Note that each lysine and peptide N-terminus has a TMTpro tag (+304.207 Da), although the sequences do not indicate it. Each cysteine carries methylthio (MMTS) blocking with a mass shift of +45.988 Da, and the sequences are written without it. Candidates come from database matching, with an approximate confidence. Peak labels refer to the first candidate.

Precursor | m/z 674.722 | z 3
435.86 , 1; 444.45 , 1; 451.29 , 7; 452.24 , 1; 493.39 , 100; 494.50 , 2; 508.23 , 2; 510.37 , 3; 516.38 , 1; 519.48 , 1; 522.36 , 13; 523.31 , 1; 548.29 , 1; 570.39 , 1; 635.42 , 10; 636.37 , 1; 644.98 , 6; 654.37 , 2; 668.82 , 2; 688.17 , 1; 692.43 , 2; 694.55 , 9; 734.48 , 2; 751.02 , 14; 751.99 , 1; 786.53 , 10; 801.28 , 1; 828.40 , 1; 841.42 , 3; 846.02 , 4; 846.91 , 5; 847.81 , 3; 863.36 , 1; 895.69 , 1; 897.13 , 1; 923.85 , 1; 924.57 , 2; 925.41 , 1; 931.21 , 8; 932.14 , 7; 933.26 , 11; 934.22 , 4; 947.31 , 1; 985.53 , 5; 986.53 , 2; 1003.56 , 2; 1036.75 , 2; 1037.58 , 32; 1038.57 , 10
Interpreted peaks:
  451.29 y1 +K
  522.36 y2 +A
  635.42 y3 +L
  1037.58 y7
  985.53 b7
  493.39 b7 2+
  644.98 b10 2+ +PGC
  694.55 b11 2+ +V
  751.02 b12 2+ +L
  786.53 b13 2+ +A
  510.37 y7-H2O 2+
  452.24 y1 isotope
  523.31 y2 isotope
  636.37 y3 isotope
  986.53 b7 isotope
  1038.57 y7 isotope
Call: RPGAALDPGCVLAK
Chance of being right: 99%
PTMs: only the fixed ones
Elemental formula: C76[13C]14H154N20[15N]4O23S2
Monoisotopic mass: 2021.1411 Da
Explained intensity: 73%
Bond coverage: 5 of 13
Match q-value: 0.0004
Protein match: Acetyl-CoA carboxylase 1 (ACACA, Q13085)
Protein positions: 804-817
Organism: Homo sapiens
Neutral mass: 2021.144 Da

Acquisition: Organism of origin: Homo sapiens. Cleavage enzyme: trypsin. Instrument used: Orbitrap Fusion Lumos. Fragmentation used: CID. Low-resolution MS/MS; allow 0.5 m/z on fragment masses.